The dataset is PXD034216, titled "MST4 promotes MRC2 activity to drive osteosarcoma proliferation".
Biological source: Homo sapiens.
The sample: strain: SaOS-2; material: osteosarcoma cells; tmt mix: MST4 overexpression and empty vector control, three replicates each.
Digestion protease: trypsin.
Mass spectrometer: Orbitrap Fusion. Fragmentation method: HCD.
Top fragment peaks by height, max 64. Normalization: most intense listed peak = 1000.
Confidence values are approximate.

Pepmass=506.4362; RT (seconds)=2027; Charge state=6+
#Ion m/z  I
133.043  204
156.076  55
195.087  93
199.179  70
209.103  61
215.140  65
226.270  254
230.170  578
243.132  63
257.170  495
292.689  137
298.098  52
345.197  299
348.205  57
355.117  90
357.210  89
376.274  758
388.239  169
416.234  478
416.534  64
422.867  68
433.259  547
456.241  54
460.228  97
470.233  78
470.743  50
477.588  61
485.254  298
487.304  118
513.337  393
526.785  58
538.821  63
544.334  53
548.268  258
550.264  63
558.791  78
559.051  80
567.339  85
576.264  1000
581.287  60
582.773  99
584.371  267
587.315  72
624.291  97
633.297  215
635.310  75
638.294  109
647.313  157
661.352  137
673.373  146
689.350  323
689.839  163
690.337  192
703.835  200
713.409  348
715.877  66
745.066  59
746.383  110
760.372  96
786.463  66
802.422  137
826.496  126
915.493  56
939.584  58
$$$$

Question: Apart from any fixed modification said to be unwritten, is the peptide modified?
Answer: Yes, the peptide bears a TMT 6/10/11-plex tag on the N-terminus, carbamidomethylation on C3, a TMT 6/10/11-plex tag on K7, carbamidomethylation on C12 and a TMT 6/10/11-plex tag on K20.

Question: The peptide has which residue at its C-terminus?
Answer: K (lysine).

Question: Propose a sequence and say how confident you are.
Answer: [+229.1629]-DAC[+57.0215]IIEK[+229.1629]GEEHC[+57.0215]GHLIEAHK[+229.1629]
Estimated confidence: 0.99
Next best: none

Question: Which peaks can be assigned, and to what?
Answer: imm C(cam) = 133.043, internal-GH = 195.087, internal-AH = 209.103, internal-IE-CO = 215.140, intact tag = 230.170, internal-IE = 243.132, y2^2 = 257.170, y3^2 = 292.689, internal-HC[+57.0215] = 298.098, b1 = 345.197, y4-H2O^2 = 348.205, internal-HC[+57.0215]G = 355.117, y4^2 = 357.210, y1 = 376.274, a2 = 388.239, b2 = 416.234, y10^3 = 477.588, internal-EK[+229.1629] = 487.304, y2 = 513.337, y7^2 = 538.821, a3 = 548.268, y8^2 = 567.339, b3 = 576.264, y3 = 584.371, a4 = 661.352, b8^2 = 673.373, b4 = 689.350, y4 = 713.409, y10^2 = 715.877, b5 = 802.422, y5 = 826.496, y6 = 939.584

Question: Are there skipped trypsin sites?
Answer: 1, after K7.

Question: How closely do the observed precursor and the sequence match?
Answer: -1.5 ppm, based on a calculated m/z of 506.4370.